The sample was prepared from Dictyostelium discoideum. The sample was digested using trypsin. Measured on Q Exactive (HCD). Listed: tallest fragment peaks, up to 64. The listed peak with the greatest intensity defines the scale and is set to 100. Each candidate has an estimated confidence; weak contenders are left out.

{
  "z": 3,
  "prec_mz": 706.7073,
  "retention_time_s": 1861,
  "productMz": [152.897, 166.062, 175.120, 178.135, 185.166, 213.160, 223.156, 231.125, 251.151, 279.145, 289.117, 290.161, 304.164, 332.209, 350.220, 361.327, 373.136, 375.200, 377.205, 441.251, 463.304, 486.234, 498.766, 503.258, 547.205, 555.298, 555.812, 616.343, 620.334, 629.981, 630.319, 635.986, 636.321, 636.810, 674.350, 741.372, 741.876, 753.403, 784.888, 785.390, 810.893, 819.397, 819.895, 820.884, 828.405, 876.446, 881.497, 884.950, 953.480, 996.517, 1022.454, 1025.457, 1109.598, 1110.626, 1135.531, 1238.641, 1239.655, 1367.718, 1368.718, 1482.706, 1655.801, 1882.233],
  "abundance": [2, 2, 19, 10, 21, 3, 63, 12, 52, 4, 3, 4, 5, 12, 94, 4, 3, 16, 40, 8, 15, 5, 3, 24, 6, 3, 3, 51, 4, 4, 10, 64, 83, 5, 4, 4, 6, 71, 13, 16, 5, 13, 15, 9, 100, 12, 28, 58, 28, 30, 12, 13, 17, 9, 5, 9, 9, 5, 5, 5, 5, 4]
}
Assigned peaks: 175.120 is y_1; 304.164 is y_2; 375.200 is y_3; 503.258 is y_4; 616.343 is y_5; 753.403 is y_6; 377.205 is y_6(2+); 881.497 is y_7; 441.251 is y_7(2+); 996.517 is y_8; 498.766 is y_8(2+); 1238.641 is y_10; 741.372 is y_12(2+); 784.888 is y_13(2+); 1655.801 is y_14; 828.405 is y_14(2+); 884.950 is y_15(2+); 953.480 is y_16(2+); 635.986 is y_16(3+); 213.160 is b_2; 350.220 is b_3; 463.304 is b_4; 486.234 is y_4-17; 819.397 is y_14-18(2+); 819.895 is y_14-17(2+); 332.209 is b_3-18; 674.350 is b_12-18(2+); 185.166 is a_2; 223.156 is internal IH-28; 251.151 is internal IH; 289.117 is internal SSN; 373.136 is internal NEE; 636.321 is y_16(3+) isotope; 741.876 is y_12(2+) isotope; 785.390 is y_13(2+) isotope; 1239.655 is y_10 isotope
Proposed sequence: VIHISSNEELDKHLQAER
How sure: 0.99
Calculated monoisotopic mass: 2117.0865 Da; Precursor mass error: +6.4 ppm; Backbone bonds with an ion: 14 of 17; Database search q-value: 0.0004; Measured neutral mass: 2117.100 Da